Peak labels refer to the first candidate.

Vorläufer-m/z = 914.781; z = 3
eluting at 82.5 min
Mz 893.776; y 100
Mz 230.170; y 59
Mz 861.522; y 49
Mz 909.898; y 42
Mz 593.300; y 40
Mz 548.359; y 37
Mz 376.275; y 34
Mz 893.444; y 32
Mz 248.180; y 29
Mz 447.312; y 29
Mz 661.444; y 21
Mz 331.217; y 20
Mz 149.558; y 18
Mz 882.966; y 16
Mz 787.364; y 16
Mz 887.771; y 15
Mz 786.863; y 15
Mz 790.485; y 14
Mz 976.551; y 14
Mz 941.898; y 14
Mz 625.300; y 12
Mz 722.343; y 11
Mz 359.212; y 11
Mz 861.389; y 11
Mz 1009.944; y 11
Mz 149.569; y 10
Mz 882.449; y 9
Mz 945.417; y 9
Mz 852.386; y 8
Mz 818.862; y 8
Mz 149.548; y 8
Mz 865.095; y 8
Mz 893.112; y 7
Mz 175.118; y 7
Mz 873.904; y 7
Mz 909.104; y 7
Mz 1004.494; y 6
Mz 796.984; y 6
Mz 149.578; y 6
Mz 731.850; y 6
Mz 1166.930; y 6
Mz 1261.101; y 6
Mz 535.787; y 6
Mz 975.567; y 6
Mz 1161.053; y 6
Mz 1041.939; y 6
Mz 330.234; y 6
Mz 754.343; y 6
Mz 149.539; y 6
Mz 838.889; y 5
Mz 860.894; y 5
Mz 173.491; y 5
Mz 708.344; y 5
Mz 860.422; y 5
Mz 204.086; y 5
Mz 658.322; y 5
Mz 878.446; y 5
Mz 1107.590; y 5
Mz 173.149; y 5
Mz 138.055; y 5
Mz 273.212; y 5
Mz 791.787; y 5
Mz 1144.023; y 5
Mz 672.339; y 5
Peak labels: 376.275 is y1 +K(tmt), 447.312 is y2 +A, 548.359 is y3 +T, 661.444 is y4 +L, 790.485 is y5 +E, 861.522 is y6 +A, 975.567 is y7 +N, 359.212 is b1 +(tmt)-E, 625.300 is b8++, 754.343 is b10++ +EE, 818.862 is b11++ +E, 860.894 is y13-NH3++, 672.339 is b4-CH4SO, 331.217 is a1, 893.444 is parent-CH4SO+++, 909.104 is parent-NH3+++, 230.170 is tag ion, 861.389 is y13-NH3++ M+1
Candidates:
1. (tmt)-EM(ox)TERLEDEEEMNAELTAK(tmt), probability 99%
Elemental formula: C107[13C]8H190N26[15N]2O44S2
Calculated mass: 2741.3141 Da
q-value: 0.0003
Measured neutral mass: 2741.321 Da
Order taken from the database: M2-D8

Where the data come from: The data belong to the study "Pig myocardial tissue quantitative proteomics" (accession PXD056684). Material from Sus scrofa domesticus was analysed. Experimental condition: strain: Large White; material: myocardial tissue. The protein sample was treated with trypsin for digestion. Measured on Orbitrap Fusion (HCD).